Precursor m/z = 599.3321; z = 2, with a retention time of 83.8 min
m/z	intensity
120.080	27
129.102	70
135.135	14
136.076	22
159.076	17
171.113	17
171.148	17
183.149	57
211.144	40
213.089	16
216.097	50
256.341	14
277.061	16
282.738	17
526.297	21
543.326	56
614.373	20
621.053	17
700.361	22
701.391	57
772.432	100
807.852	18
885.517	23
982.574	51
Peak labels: y8 at 772.432; y7 at 701.391; internal PL-CO at 183.149; y5 at 543.326; y10 at 982.574; b2 at 216.097; internal PL at 211.144; y9 at 885.517; y5-NH3 at 526.297; y6 at 614.373; internal AS at 159.076
Peptide call: TNPLASAPGTIR
Probability correct: 0.99
Modifications: none | Calculated mass: 1196.6513 Da | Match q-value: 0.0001 | Precursor neutral mass: 1196.650 Da | Specificity: one end was not made by the enzyme

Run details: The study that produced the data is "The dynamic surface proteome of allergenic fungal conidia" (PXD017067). Proteins were proteolysed with trypsin. The instrument used was Q Exactive.